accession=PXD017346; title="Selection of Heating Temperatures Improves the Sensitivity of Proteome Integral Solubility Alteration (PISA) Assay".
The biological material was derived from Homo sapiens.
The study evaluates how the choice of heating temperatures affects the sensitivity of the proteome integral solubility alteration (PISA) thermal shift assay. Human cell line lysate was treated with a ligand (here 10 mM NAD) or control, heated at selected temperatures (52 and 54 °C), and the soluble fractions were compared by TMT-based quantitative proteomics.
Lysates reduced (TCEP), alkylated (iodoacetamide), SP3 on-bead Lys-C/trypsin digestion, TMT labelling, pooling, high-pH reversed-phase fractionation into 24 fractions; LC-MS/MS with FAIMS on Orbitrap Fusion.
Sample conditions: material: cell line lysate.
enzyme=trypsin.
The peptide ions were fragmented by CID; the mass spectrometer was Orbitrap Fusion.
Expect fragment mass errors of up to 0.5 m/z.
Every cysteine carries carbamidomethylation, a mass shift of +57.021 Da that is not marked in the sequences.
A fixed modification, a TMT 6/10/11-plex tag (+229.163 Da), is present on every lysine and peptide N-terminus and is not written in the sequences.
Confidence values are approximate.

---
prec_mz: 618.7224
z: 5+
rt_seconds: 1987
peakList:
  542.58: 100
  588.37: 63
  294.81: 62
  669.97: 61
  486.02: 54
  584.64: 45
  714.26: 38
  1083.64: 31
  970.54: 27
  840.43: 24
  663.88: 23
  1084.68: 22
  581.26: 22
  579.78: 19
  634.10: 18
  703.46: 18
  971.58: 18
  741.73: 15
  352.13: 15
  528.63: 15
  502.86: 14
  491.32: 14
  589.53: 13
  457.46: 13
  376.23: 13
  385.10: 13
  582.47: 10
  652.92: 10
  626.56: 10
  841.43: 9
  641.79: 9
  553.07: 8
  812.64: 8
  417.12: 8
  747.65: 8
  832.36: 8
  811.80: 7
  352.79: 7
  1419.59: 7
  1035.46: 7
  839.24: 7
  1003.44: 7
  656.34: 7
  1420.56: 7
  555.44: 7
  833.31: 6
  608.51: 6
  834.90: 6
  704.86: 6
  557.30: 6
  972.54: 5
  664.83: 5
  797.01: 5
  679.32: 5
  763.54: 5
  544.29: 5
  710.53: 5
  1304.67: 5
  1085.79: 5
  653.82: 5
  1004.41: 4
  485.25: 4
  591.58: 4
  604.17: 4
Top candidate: VVEVQEGIPTGEPVCVYTAEDPDK
Reliability: 99%
Modified residues: only the fixed ones | Chemical formula: C130[13C]8H219N29[15N]2O46S | Precursor mass error: +2.5 ppm | Measured neutral mass: 3088.576 Da | Residues the ladder does not order: V1-E3, Q5-E6, P9-G11, T18-A19
Matched peaks: y3++ 294.81 | y4++ 352.13 | y1 376.23 | b6++ 457.46 | b7++ 486.02 | y2 491.32 | y7++ 502.86 | b8++ 542.58 | b3 557.30 | y8++ 584.64 | y3 588.37 | y3 M+1 589.53 | y9++ 634.10 | b4 656.34 | b11++ 669.97 | y4 703.46 | y10++ 714.26 | y11++ 763.54 | y12++ 811.80 | y5 832.36 | b7 970.54 | b7 M+1 971.58 | b8 1083.64 | b8 M+1 1084.68